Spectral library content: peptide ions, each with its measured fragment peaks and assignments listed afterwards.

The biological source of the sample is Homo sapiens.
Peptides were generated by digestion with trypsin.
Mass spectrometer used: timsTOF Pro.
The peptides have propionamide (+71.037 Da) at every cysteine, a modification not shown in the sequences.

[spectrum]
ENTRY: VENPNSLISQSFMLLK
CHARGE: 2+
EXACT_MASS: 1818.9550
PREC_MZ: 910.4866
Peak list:
240.14 , 12.8
244.09 , 10.0
308.20 , 13.5
311.17 , 9.6
326.21 , 30.3
327.21 , 16.5
343.16 , 10.3 "b(3)"
369.14 , 11.0
372.18 , 34.6
375.23 , 12.7
385.19 , 15.4
397.25 , 12.7
415.22 , 9.2
429.22 , 15.1
434.22 , 10.6
439.25 , 12.9
440.22 , 12.8 "b(4)"
442.22 , 19.2
443.21 , 13.2
498.28 , 10.1
504.32 , 10.4 "y(4)"
506.22 , 10.1
521.24 , 11.0
525.31 , 13.0
558.30 , 13.8
575.23 , 12.7
601.41 , 10.3
605.28 , 12.3
617.28 , 19.0
625.30 , 9.9
626.36 , 11.4
629.31 , 11.2
631.28 , 19.8
632.33 , 10.0
632.82 , 11.0
641.29 , 9.8 "b(6)"
644.30 , 9.9
651.39 , 11.1 "y(5)"
666.79 , 15.1
672.44 , 14.2
680.81 , 10.5
685.27 , 10.4
690.35 , 12.7
691.33 , 10.4
691.37 , 100.0
701.31 , 25.2
706.37 , 16.3
706.43 , 37.1
715.31 , 10.0
718.36 , 10.0
730.35 , 11.6
730.40 , 11.6 "y(13)-H2O^2+"
735.89 , 40.6
736.36 , 21.2 "b(7)-H2O"
738.42 , 18.6 "y(6)"
739.41 , 51.3 "y(13)^2+"
751.35 , 10.0
752.86 , 11.2
754.37 , 26.6 "b(7)"
759.47 , 14.7
763.38 , 12.3
773.86 , 12.1
776.90 , 10.3
779.91 , 12.4
783.41 , 15.7
787.42 , 9.5 "y(14)-H2O^2+"
787.92 , 30.7 "y(14)-NH3^2+"
788.44 , 16.3
794.37 , 13.2
796.43 , 23.1 "y(14)^2+"
796.92 , 39.6
827.42 , 9.3
828.37 , 12.6
849.44 , 11.4 "b(8)-H2O"
891.52 , 9.6
892.95 , 12.0
897.92 , 9.7
901.98 , 30.8 "prec-NH3^2+"
903.43 , 11.6
903.46 , 12.0
912.54 , 20.1
913.47 , 10.6
945.50 , 12.2
953.51 , 89.7 "y(8)"
954.52 , 40.6
990.49 , 11.9
1005.54 , 13.3
1066.60 , 24.7 "y(9)"
1089.59 , 38.9
1105.55 , 9.9
1116.56 , 11.0
1133.59 , 14.1
1134.61 , 18.2
1147.59 , 13.4
1197.60 , 24.9
1218.63 , 12.8
1333.67 , 22.1
1334.70 , 14.0
1381.73 , 39.0
1418.72 , 11.3
Assignment confidence: 0.99

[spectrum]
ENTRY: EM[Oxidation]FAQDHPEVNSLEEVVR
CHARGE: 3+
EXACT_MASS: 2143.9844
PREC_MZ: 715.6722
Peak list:
259.08 , 13.7 "b(2)-H2O"
277.09 , 12.3 "b(2)"
373.26 , 5.6 "y(3)"
378.15 , 16.6
406.14 , 49.5 "b(3)-H2O"
407.17 , 6.2
416.74 , 14.6
424.16 , 9.2 "b(3)"
449.19 , 6.6
465.16 , 5.8
473.25 , 8.8 "y(8)^2+"
477.18 , 41.0 "b(4)-H2O"
491.21 , 5.0
494.22 , 5.2
502.30 , 42.9 "y(4)"
542.22 , 14.0 "b(9)-H2O^2+"
545.74 , 10.0
578.25 , 5.2
583.25 , 5.0
599.26 , 10.1
601.34 , 8.6
605.23 , 12.3 "b(5)-H2O"
623.98 , 7.1
626.25 , 5.0
626.26 , 8.6
631.34 , 91.5 "y(5)"
635.84 , 25.6 "y(11)^2+"
635.85 , 5.0
651.32 , 10.0
652.31 , 4.8
660.84 , 5.1
661.29 , 5.5
670.97 , 5.0
672.66 , 7.2 "y(17)^3+"
673.32 , 6.4
673.67 , 5.1
679.33 , 8.6
682.66 , 15.0
683.28 , 10.5
687.97 , 5.4
688.02 , 5.2
688.34 , 16.7
688.67 , 41.5
689.35 , 4.9
692.29 , 18.7 "b(12)-H2O^2+"
694.34 , 10.6 "prec-CH4SO^3+"
695.67 , 4.9
695.86 , 6.0 "y(12)-NH3^2+"
703.25 , 5.3
704.00 , 12.5
704.32 , 8.2
704.37 , 21.5 "y(12)^2+"
710.00 , 10.1 "prec-NH3^3+"
710.66 , 8.1
728.90 , 19.5
729.40 , 28.3
744.43 , 31.6 "y(6)"
761.88 , 16.1 "y(13)^2+"
762.38 , 34.4
785.96 , 5.6
811.38 , 5.4
817.40 , 22.9 "y(14)-NH3^2+"
817.89 , 15.4
820.36 , 6.3
825.36 , 5.4
825.91 , 40.8 "y(14)^2+"
828.95 , 4.9
828.97 , 8.0
829.47 , 13.9
831.45 , 49.3 "y(7)"
836.41 , 6.6
847.35 , 9.1
852.91 , 5.0 "y(15)-NH3^2+"
853.42 , 9.6 "y(15)-NH3^2+ isotope"
861.43 , 67.7 "y(15)^2+"
863.39 , 5.2
875.33 , 6.8 "b(7)"
880.44 , 4.8
885.49 , 5.4
886.46 , 6.6
886.97 , 8.1
908.94 , 9.1
917.45 , 7.5
926.94 , 8.6
934.96 , 100.0 "y(16)^2+"
937.45 , 14.1
945.50 , 28.9 "y(8)"
960.00 , 7.3
960.03 , 7.4
961.02 , 8.1
972.97 , 33.3
1008.51 , 5.6
1017.52 , 10.1
1044.56 , 14.5 "y(9)"
1083.43 , 13.4 "b(9)-H2O"
1084.42 , 17.8 "b(9)-NH3"
1182.49 , 14.2 "b(10)-H2O"
1270.67 , 13.6 "y(11)"
1272.67 , 5.2
1297.53 , 5.4 "b(11)-NH3"
Assignment confidence: 0.99